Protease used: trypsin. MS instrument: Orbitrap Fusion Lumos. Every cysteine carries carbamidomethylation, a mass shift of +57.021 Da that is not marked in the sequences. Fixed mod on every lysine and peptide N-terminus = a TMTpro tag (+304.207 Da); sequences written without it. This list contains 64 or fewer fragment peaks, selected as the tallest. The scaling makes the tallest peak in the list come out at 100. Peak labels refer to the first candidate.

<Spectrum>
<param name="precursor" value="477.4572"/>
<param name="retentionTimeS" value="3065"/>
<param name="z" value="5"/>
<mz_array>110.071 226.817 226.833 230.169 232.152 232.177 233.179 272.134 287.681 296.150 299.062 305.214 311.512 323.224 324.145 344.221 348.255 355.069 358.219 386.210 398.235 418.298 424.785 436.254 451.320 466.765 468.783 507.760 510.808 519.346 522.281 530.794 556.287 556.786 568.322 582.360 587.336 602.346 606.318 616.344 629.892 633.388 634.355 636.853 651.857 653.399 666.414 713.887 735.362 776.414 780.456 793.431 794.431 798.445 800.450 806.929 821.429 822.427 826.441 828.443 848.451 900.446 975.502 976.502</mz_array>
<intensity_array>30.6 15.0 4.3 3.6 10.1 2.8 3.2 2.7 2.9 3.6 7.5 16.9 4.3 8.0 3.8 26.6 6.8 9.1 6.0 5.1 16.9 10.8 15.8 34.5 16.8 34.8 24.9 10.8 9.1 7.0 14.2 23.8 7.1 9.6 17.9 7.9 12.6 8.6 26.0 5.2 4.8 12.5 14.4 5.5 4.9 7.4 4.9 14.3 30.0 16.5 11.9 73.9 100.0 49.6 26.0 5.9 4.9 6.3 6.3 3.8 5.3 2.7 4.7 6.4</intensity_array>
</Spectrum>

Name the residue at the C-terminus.
K, that is, lysine.

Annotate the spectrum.
Imm-H at 110.071; intact tag at 305.214; b4^2 at 386.210; y5^2 at 424.785; b1 at 436.254; y1 at 451.320; b6^2 at 507.760; y7^2 at 510.808; b7^2 at 556.287; b7^2 iso1 at 556.786; y8^2 at 568.322; b3-H2O at 616.344; b3 at 634.355; y9^2 at 636.853; y11^2 at 713.887; y12^2 at 806.929

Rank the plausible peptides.
MPTHWGPHDGDAGIRK, probability 99%

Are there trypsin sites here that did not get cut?
It contains 1, located after R15.

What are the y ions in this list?
y1, y5, y7, y8, y9, y11 and y12.

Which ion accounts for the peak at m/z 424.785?
m/z 424.785: y5^2, the last 5 residues (AGIRK), charge 2+.